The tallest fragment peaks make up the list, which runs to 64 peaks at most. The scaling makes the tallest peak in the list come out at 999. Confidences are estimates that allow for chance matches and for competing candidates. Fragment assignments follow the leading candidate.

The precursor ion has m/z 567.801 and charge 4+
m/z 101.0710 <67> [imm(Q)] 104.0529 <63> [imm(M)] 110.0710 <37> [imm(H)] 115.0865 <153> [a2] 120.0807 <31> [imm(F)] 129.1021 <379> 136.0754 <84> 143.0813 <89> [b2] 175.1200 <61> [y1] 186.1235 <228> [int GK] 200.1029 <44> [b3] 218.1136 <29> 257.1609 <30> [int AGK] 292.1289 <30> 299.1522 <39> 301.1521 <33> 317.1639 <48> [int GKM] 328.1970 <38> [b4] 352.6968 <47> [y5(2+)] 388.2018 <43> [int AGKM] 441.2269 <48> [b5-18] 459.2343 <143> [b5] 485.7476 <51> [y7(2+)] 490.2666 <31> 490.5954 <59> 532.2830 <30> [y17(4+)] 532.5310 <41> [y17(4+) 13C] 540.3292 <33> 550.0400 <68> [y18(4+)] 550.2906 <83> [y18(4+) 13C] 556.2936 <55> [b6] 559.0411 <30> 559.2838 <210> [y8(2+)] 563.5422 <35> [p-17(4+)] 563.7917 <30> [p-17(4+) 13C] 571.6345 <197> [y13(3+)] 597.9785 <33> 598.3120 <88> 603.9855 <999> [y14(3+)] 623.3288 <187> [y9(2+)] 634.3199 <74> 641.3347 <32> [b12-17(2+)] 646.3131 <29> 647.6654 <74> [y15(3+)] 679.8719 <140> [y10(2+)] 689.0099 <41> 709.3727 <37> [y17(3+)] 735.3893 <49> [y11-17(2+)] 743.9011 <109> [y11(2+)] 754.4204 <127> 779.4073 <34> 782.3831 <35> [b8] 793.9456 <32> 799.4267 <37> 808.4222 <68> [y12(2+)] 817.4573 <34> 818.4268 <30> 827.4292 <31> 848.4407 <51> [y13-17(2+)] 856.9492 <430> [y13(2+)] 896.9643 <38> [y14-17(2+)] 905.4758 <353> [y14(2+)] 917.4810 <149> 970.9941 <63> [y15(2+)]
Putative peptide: AAGKMPPEQLKFHEELMRR
Assignment confidence: 99%
Modified residues: none
Formula: C99H162N30O27S2
Calculated monoisotopic mass: 2267.1667 Da
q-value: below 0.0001
Protein: Thioredoxin domain (Amuc_1841, B2UN47)
Observed mass: 2267.175 Da
Residues whose order the peaks leave open: H13-E14, E15-R18

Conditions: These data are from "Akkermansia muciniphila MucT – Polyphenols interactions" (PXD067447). Organism: Akkermansia muciniphila ATCC BAA-835. Proteins were subjected to digestion with trypsin. Instrument and fragmentation method: Orbitrap Exploris 480, HCD.